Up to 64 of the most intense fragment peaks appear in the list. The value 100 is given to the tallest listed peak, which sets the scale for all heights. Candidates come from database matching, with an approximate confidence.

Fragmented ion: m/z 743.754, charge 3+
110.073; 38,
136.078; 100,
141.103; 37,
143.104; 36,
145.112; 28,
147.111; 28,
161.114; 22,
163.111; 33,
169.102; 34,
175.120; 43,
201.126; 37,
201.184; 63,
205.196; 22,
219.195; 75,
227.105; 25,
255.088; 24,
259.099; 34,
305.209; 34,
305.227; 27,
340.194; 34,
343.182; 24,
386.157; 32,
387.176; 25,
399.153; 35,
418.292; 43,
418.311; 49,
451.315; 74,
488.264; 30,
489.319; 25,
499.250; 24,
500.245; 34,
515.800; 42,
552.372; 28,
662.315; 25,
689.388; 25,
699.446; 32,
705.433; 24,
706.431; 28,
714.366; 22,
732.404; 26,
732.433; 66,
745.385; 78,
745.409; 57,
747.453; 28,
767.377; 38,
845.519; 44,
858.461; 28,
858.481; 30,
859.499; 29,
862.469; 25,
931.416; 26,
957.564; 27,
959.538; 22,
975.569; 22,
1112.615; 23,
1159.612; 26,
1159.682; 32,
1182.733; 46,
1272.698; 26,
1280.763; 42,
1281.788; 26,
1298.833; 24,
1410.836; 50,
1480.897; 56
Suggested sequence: (itraq8)-LADQLNAEIVLGTVQNAR [99%]
PTMs: an iTRAQ 8-plex tag on the N-terminus; Calculated mass: 2228.2431 Da; Bond coverage: 10 of 17; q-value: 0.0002; Neutral mass: 2228.240 Da; Residues whose order the peaks leave open: A2-Q4, A7-E8, G12-V14, Q15-A17
Peak labels:
ion	m/z
y1	175.120
b1	418.292
y4	488.264
b4	732.433
y7	745.385
b5	845.519
y8	858.481
y16-NH3 2+	862.469
y9	957.564
b6	959.538
b8	1159.612
b9	1272.698

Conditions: Organism(s): Arachis hypogaea. Sample details: run type: fraction series; material: shell; extract: high-pH reversed-phase peptide fraction; itraq channels: mixed treatment conditions. The digest was prepared with trypsin. The data come from TripleTOF 5600.